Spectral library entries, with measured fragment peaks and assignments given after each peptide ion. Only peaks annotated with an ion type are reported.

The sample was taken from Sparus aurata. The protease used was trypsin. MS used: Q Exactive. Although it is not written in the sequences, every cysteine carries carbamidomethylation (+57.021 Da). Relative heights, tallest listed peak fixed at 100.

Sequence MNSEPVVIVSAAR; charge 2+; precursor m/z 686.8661
104.053 22 imm. M
169.133 8 internal PV-28
197.128 8 internal PV
202.082 6 internal NS
217.082 7 internal SE
229.064 9 b2-17
246.090 36 b2
296.197 7 internal PVV
315.111 11 b3-18
333.122 13 b3
404.224 9 y4
444.155 8 b4-18
503.293 13 y5
616.377 23 y6
715.445 22 y7
814.511 7 y8
893.552 6 y9-18
911.566 100 y9
1040.606 7 y10
1127.631 11 y11
ID confidence: very high

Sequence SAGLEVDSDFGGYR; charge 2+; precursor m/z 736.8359
131.082 18 a2
136.076 16 imm. Y
159.076 44 b2
175.119 21 y1
216.097 100 b3
452.224 22 y4
599.292 41 y5
801.347 49 y7
916.378 84 y8
1015.449 77 y9
1144.480 53 y10
ID confidence: very high

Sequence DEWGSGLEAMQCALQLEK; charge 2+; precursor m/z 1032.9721
147.113 16 y1
159.091 100 imm. W
217.081 13 a2
242.149 13 internal LQ
244.108 10 internal WG
245.077 16 b2
258.144 19 y2-18
276.155 12 y2
345.158 10 internal CAL
371.191 9 internal QLE
389.238 26 y3
488.178 18 b4
499.290 9 y4-18
500.271 13 y4-17
517.298 18 y4
614.219 10 b6-18
630.382 24 y5
701.417 16 y6
861.448 34 y7
972.478 15 y8-17
989.506 28 y8
1120.545 43 y9
1191.584 56 y10
1303.612 14 y11-17
1320.624 61 y11
1490.737 22 y13
1634.787 21 y15
ID confidence: very high

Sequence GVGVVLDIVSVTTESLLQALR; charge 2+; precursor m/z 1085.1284
175.119 11 y1
214.118 12 b3
256.165 12 internal VGV
285.192 26 a4
288.202 7 y2
313.186 38 b4
328.186 12 internal VLD
384.260 16 a5
412.256 15 b5
525.344 8 b6
622.355 18 b7-18
640.367 19 b7
753.450 8 b8
800.496 16 y7
929.538 10 y8
1030.586 25 y9
1131.639 62 y10
1230.705 28 y11
1317.736 100 y12
1416.800 79 y13
1529.888 26 y14
1644.914 45 y15
1758.006 32 y16
1857.071 17 y17
ID confidence: very high